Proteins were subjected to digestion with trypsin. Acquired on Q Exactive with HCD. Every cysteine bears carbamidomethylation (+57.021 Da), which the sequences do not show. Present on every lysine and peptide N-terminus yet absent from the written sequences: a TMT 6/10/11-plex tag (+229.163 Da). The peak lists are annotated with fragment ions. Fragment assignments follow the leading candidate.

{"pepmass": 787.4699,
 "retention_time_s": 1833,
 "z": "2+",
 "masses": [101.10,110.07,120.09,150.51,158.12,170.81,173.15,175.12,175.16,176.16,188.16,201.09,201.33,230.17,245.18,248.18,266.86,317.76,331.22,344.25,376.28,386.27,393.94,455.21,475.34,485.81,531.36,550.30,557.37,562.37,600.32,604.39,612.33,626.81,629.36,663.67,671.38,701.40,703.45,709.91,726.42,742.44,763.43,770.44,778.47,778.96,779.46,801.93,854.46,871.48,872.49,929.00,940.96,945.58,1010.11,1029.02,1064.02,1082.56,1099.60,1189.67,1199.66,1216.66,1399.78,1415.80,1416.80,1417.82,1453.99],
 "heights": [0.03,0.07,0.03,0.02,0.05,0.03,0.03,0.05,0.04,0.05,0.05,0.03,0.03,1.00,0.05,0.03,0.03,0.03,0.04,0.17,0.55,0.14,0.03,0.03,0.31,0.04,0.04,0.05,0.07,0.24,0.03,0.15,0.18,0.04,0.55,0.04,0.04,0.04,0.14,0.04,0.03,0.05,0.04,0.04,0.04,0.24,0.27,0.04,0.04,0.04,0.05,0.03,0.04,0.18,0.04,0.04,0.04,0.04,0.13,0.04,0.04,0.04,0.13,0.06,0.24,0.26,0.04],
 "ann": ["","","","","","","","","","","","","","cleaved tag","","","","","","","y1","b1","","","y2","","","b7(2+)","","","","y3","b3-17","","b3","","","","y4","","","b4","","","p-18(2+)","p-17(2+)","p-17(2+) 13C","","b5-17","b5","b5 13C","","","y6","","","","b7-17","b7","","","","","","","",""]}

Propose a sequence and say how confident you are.
1. RQDLEVEVK - confident, 99%